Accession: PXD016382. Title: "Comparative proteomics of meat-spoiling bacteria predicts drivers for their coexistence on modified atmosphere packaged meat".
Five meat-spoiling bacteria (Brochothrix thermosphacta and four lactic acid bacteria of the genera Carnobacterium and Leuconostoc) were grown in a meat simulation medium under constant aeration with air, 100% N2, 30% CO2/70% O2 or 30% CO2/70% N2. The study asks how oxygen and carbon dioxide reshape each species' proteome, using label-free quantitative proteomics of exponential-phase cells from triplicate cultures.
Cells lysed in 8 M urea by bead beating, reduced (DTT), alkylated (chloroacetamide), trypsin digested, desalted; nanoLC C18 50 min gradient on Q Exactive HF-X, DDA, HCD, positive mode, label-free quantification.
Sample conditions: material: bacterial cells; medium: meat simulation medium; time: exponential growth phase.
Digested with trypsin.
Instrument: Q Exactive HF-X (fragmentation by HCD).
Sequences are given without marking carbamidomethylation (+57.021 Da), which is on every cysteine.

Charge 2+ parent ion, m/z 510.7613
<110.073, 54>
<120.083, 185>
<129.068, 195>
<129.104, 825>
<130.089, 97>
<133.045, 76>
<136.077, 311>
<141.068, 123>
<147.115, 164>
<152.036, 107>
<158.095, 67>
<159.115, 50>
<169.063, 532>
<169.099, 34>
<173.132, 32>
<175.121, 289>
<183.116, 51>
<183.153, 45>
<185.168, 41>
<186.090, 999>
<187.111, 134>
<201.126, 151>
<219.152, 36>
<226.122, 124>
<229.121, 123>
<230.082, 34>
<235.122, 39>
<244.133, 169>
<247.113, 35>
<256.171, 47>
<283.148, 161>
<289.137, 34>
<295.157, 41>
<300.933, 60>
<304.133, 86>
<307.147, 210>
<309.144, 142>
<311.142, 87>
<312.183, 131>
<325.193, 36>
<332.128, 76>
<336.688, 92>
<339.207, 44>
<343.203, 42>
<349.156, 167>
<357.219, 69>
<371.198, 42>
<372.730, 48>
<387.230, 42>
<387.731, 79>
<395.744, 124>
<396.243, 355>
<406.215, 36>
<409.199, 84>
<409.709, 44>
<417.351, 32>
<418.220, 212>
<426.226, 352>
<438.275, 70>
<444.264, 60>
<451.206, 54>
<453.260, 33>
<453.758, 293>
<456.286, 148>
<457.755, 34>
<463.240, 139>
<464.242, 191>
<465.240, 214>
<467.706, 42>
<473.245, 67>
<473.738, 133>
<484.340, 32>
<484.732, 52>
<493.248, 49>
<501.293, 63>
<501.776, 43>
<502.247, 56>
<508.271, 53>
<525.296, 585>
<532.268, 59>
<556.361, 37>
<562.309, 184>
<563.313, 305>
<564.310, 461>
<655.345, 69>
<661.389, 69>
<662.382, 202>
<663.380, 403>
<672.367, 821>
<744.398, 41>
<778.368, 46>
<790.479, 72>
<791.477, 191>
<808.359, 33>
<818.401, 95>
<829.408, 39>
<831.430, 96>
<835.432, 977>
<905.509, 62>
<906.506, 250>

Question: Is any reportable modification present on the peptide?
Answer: No, there is none to report.

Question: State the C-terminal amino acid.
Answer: Arginine, R.

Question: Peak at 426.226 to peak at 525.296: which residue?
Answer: A residue mass of 99.068, that of valine (V), matches the observed gap of 99.070.

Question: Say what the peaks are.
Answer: 175.121 y1 +R, 312.183 y2 +H, 426.226 y3 +N, 525.296 y4 +V, 672.367 y5 +F, 336.688 y5++, 835.432 y6 +Y, 418.220 y6++, 186.090 b2 +GQ, 349.156 b3 +Y, 295.157 y2-NH3, 409.199 y3-NH3, 508.271 y4-NH3, 655.345 y5-NH3, 818.401 y6-NH3, 409.709 y6-NH3++, 473.738 y7-NH3++, 169.063 b2-NH3, 332.128 b3-NH3, 158.095 a2, 502.247 prec-NH3++, 283.148 internal YF-CO, 311.142 internal YF, 110.073 imm(H), 120.083 imm(F), 136.077 imm(Y)

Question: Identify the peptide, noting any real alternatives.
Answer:
  GQYFVNHR | 99%

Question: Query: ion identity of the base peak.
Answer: The annotation at m/z 186.090 is b2, which stands for the first 2 residues (GQ), charge 1+.